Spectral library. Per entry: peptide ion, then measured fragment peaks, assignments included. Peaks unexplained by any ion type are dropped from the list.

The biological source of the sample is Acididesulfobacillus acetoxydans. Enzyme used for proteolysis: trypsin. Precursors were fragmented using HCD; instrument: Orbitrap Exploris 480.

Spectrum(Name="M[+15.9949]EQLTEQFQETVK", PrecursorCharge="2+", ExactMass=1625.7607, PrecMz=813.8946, ions=[(101.071,28,"imm(Q)"),(104.053,9,"imm(M)"),(129.103,18,"y1-18"),(130.087,7,"y1-17"),(147.113,18,"y1"),(213.088,7,"b2-64"),(249.091,16,"a2"),(258.109,7,"int. EQ"),(259.077,13,"b2-18"),(277.087,42,"b2"),(341.148,15,"b3-64"),(347.228,17,"y3"),(388.119,9,"b3-17"),(405.144,89,"b3"),(454.228,11,"b4-64"),(476.271,18,"y4"),(518.228,21,"b4"),(555.282,9,"y9^2"),(601.261,8,"b5-18"),(604.329,22,"y5"),(619.284,6,"b5"),(666.839,8,"y11-18^2"),(730.322,5,"b6-18"),(751.404,36,"y6"),(804.879,9,"prec-18^2"),(805.386,11,"prec-17^2"),(879.469,30,"y7"),(1008.507,54,"y8"),(1109.552,100,"y9"),(1222.634,55,"y10"),(1333.642,14,"y11-17"),(1350.698,25,"y11")])
P(correct): 0.99

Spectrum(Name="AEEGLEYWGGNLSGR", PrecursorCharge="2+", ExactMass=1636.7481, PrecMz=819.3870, ions=[(102.056,15,"imm(E)"),(136.077,29,"imm(Y)"),(173.092,16,"a2"),(175.121,40,"y1"),(201.089,30,"b2"),(330.132,12,"b3"),(387.149,15,"b4"),(629.287,17,"b6"),(660.347,87,"y7"),(846.426,99,"y8"),(1009.493,100,"y9"),(1138.533,76,"y10"),(1308.651,15,"y12")])
P(correct): 0.99